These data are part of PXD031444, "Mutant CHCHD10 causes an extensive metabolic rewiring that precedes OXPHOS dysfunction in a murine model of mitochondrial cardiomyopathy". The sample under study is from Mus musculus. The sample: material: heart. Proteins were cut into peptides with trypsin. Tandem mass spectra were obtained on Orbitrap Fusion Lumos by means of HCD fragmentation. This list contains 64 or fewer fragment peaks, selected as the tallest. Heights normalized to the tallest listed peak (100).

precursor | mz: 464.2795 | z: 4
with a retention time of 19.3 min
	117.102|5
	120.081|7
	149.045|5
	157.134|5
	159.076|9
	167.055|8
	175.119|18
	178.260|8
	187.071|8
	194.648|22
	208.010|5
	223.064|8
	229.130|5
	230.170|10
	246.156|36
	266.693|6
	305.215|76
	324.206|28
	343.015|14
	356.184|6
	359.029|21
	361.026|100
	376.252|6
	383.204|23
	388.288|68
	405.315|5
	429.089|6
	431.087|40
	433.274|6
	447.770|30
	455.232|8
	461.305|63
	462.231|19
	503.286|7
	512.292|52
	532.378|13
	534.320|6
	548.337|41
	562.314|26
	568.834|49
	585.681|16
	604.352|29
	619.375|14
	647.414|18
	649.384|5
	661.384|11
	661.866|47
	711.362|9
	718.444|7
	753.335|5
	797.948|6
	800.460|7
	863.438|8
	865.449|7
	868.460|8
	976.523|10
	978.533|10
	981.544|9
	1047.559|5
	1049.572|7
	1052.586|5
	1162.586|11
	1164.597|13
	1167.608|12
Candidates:
1. VK[+304.2071]DALEK[+304.2071]SEAR, probability 0.99
PTMs: a TMTpro tag on K2 and a TMTpro tag on K7 | Chemical formula: C68[13C]14H142N18[15N]4O25 | Monoisotopic mass: 1853.0868 Da | Precursor mass error: +1.2 ppm | Share of listed intensity explained: 40% | Bonds covered: 9 of 10 | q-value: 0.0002 | Observed mass: 1853.089 Da
Explained peaks: 305.22 cleaved tag, 512.29 y6(2+), 568.83 y7(2+), 661.87 y9(2+), 246.16 y2, 447.77 y5(2+), 604.35 y8(2+), 324.21 b3(2+), 462.23 y4, 175.12 y1, 585.68 y10(3+), 619.38 internal-K[+304.2071]DA, 532.38 b2, 718.44 b4, 503.29 y6-H2O(2+), 266.69 b2(2+), 229.13 y2-NH3, 649.38 internal-EK[+304.2071]S